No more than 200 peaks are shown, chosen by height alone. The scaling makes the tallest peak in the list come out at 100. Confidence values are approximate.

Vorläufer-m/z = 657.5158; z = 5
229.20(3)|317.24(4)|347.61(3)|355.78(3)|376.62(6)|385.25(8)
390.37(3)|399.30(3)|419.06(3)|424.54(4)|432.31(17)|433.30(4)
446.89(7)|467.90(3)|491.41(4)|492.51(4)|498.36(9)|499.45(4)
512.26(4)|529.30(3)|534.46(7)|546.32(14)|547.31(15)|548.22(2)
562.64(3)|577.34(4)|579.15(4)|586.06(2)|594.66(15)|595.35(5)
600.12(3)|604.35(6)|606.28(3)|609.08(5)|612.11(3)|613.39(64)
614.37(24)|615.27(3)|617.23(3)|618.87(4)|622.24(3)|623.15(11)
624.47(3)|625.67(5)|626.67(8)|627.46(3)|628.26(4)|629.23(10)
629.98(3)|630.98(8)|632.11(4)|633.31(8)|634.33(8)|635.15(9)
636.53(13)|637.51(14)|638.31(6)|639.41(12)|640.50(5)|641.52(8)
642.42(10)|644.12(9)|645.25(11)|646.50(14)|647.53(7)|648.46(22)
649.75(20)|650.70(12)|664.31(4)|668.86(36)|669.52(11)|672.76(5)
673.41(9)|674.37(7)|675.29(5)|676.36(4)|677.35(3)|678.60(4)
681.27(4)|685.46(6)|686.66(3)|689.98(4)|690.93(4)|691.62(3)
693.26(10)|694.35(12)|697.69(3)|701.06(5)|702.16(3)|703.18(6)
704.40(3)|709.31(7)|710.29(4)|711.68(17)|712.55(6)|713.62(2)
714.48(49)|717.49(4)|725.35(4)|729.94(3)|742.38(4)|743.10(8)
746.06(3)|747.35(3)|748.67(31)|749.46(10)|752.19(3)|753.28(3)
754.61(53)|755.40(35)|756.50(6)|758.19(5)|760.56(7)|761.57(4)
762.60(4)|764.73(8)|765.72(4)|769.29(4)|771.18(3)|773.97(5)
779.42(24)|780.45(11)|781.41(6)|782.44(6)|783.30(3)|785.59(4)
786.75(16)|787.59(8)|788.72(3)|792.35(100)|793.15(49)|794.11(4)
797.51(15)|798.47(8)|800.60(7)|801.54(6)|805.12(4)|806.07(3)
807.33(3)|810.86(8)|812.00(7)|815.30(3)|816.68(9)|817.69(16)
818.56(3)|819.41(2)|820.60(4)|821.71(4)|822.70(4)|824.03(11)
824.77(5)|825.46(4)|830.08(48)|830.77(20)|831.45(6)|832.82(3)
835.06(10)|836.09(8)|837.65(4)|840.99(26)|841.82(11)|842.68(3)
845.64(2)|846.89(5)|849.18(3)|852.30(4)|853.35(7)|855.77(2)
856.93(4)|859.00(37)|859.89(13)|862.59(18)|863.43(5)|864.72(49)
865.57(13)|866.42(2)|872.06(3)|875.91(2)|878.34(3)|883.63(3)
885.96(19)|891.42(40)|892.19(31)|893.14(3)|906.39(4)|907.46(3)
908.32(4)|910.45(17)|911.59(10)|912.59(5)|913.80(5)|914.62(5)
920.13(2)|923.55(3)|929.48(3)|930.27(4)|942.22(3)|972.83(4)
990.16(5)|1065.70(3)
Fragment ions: y3 = 317.24, b3 = 385.25, y4 = 432.31, y4 isotope = 433.30, b4 = 498.36, b4 isotope = 499.45, y5 = 546.32, b5 = 613.39, b5 isotope = 614.37, b11++ = 634.33, y12++ = 636.53, y6 = 693.26, y19+++ = 711.68, y20+++ = 754.61, b7-H2O = 779.42, b7-H2O isotope = 780.45, y21+++ = 792.35, b7 = 797.51, b7 isotope = 798.47, y22+++ = 830.08, b22+++ = 840.99, y23+++ = 859.00, b23+++ = 864.72, b15++ = 885.96, y24+++ = 891.42, b8 = 910.45, b8 isotope = 911.59
Candidate sequences:
1. RVEIDPSLLEDDKEMLEDLVAAAFNDAAR with a calcium ion in place of two protons (+37.947 Da) (unlocalised) (fairly high)

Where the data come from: The study makes linker histone H1.2 carrying ubiquitin at defined lysines (K17, K64, K206) by click chemistry. It maps the ubiquitin-dependent interactome in HEK 293T lysate by affinity purification-MS and checks the products by intact-mass and peptide MS. The one deposited run is an intact-mass measurement on a micrOTOF II. Recorded for this sample: method: intact protein mass, micrOTOF II ESI-TOF. Digestion: trypsin. Fragmentation: CID. Low-resolution MS/MS; allow 0.5 m/z on fragment masses.